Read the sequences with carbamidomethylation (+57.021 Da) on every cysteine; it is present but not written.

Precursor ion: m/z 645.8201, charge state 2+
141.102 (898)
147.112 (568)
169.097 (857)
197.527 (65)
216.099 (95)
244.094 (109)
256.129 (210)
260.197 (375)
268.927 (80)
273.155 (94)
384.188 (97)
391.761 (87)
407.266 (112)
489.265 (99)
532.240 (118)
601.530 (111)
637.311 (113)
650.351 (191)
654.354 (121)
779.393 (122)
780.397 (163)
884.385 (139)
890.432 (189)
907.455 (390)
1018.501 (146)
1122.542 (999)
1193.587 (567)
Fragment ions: a2 = 141.10, y1 = 147.11, b2 = 169.10, internal SQ = 216.10, internal EN = 244.09, b3 = 256.13, y2 = 260.20, b4 = 384.19, y3 = 407.27, parent-NH3++ = 637.31, y5 = 650.35, y6 = 779.39, b8 = 884.39, y7-NH3 = 890.43, y7 = 907.46, y9 = 1122.54, y10 = 1193.59
Sequences that fit:
* PASQQENEFLK: 99%
PTMs: none | Calculated monoisotopic mass: 1289.6252 Da | Intensity explained: 85% | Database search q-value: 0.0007 | Taxon: Bdellovibrio bacteriovorus | Observed mass: 1289.626 Da | Specificity: one end was not made by the enzyme

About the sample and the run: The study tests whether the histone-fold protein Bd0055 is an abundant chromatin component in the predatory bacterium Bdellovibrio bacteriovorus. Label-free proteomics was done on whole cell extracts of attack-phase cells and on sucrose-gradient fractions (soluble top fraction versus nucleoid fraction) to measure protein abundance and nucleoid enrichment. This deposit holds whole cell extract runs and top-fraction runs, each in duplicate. The sample: organism: Bdellovibrio bacteriovorus; material: cells; extract: whole cell extract; method: Q Exactive, HCD, 120 min gradient. Protease used: trypsin. The method of fragmentation was HCD.